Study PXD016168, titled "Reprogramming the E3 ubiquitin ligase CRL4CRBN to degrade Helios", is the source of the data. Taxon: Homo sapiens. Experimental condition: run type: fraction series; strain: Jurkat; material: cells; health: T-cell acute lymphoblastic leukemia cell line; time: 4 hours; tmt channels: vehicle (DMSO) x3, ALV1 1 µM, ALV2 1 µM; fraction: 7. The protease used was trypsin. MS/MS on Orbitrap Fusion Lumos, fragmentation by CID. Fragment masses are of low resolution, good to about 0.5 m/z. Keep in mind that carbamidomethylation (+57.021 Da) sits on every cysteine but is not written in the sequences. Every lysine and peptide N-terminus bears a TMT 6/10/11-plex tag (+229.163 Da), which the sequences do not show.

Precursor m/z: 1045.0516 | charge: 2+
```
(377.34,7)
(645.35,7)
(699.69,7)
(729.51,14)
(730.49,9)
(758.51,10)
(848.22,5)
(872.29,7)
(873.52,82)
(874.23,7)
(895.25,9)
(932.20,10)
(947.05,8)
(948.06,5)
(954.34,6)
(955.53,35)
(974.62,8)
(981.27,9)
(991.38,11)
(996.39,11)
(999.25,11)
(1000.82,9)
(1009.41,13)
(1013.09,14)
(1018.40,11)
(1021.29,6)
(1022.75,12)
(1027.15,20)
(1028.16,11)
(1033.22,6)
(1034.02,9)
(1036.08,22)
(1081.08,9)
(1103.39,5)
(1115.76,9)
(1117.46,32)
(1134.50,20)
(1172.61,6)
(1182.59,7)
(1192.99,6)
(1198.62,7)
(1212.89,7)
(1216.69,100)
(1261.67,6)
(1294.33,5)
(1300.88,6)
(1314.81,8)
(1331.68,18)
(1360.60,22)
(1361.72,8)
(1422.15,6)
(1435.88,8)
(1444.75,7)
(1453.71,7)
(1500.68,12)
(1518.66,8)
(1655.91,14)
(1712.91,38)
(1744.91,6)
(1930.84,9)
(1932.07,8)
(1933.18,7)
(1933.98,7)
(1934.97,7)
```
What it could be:
- FGPNLDTCPEGTILGLR [99%]
Monoisotopic mass: 2088.0877 Da
Precursor mass error: +0.5 ppm
Bonds covered: 10 of 16
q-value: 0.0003
Source protein: Neuralized-like protein 4 (NEURL4, Q96JN8)
Position in protein: 1233-1249
Protein's organism: Homo sapiens
Precursor neutral mass: 2088.089 Da
Order taken from the database: P3-N4, P9-E10, G11-T12, G15-R17
Ion assignments:
- y7, 729.51
- y9, 955.53
- y10, 1115.76
- y11, 1216.69
- y12, 1331.68
- y13, 1444.75
- y15, 1655.91
- y16, 1712.91
- b1, 377.34
- b4, 645.35
- b5, 758.51
- b6, 873.52
- b7, 974.62
- b8, 1134.50
- b10, 1360.60
- b12, 1518.66
- b14, 1744.91
- y11-H2O, 1198.62
- y16-H2O^2+, 848.22
- b12-H2O, 1500.68
- prec-H2O^2+, 1036.08
- b10 isotope, 1361.72